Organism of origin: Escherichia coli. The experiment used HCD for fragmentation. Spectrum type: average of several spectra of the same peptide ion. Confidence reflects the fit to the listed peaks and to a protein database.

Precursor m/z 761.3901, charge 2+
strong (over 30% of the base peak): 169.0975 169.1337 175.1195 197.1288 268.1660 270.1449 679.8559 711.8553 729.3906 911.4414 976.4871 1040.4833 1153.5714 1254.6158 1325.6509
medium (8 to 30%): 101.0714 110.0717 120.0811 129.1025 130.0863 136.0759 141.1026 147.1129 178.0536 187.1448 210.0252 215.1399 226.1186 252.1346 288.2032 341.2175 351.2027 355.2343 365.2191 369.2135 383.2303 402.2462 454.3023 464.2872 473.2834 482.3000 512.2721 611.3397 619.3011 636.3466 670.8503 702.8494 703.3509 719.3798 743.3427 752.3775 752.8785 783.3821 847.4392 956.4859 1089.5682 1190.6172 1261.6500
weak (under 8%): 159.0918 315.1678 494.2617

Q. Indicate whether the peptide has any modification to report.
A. Yes; oxidation on M8.

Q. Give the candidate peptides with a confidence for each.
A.
1) VPATLEQM[+15.9949]YANIR (prob. 0.99)

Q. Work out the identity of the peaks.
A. 711.8553 -> y12^2+, 1040.4833 -> y8, 197.1288 -> b2, 911.4414 -> y7, 169.1337 -> a2, 169.0975 -> int PA, 175.1195 -> y1, 729.3906 -> p-CH4SO^2+, 976.4871 -> y8-CH4SO, 270.1449 -> int PAT, 679.8559 -> y12-CH4SO^2+, 1153.5714 -> y9, 1254.6158 -> y10, 1325.6509 -> y11, 268.1660 -> b3, 136.0759 -> immonium Y, 752.8785 -> p-NH3^2+, 703.3509 -> y12-H2O^2+ 13C, 702.8494 -> y12-H2O^2+, 636.3466 -> y5, 252.1346 -> int PAT-H2O, 847.4392 -> y7-CH4SO, 369.2135 -> b4, 783.3821 -> y6, 1261.6500 -> y11-CH4SO, 288.2032 -> y2, 1190.6172 -> y10-CH4SO, 141.1026 -> int PA-CO, 1089.5682 -> y9-CH4SO, 473.2834 -> y4, 383.2303 -> int PATL, 101.0714 -> immonium Q, 351.2027 -> b4-H2O, 512.2721 -> int PATLE, 402.2462 -> y3, 719.3798 -> y6-CH4SO, 454.3023 -> a5, 215.1399 -> int TL, 187.1448 -> int TL-CO, 482.3000 -> b5, 464.2872 -> b5-H2O, 611.3397 -> b6, 341.2175 -> a4

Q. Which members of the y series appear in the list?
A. y1, y2, y3, y4, y5, y6, y7, y8, y9, y10, y11 and y12.

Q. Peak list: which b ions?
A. b2, b3, b4, b5 and b6.